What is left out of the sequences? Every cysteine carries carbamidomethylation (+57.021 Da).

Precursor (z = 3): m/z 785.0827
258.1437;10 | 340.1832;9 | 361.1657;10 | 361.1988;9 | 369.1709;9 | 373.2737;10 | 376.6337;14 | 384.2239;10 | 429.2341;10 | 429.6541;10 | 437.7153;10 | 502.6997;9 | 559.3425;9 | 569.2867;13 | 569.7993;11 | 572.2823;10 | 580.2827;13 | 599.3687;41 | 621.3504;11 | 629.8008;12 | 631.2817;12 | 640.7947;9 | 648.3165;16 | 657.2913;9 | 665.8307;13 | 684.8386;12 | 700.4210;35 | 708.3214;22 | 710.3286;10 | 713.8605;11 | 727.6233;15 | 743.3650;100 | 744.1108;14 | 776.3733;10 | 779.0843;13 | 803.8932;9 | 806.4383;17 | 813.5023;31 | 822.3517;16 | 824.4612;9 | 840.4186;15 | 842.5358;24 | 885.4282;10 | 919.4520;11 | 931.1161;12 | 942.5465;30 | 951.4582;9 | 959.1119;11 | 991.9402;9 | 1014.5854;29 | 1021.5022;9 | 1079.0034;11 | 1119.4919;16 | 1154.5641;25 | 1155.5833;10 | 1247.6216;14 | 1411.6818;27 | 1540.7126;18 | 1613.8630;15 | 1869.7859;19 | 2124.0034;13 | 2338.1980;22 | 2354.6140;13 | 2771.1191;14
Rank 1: ERSEQIPLSNWAELTPELLK [90%]
Mods: none
Mass error: -2.7 ppm
Intensity explained: 36%
Bond coverage: 8 of 19
From protein: Ropporin-1 (Ropn1, Q9ESG2)
Position in protein: 54-73
Protein's organism: Mus musculus
Neutral mass: 2352.226 Da
Fragment matches: PEL internal = 340.18; y3 = 373.27; b10-NH3++ = 569.29; y5 = 599.37; y6 = 700.42; b6 = 743.37; precursor-H2O+++ = 779.08; y7 = 813.50; b7 = 840.42; y8 = 942.55; b10 = 1154.56; b12 = 1411.68; b13 = 1540.71

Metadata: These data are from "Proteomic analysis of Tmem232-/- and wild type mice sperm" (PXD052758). The sample was taken from Mus musculus. The sample: material: sperm from caudal epididymis; time: 8 weeks old; multiplexed genotypes: Tmem232 knockout and wild type. Digested with trypsin. The mass spectrometer was timsTOF Pro. Processing: isotope clusters collapsed and converted to charge 1; other peaks left as measured.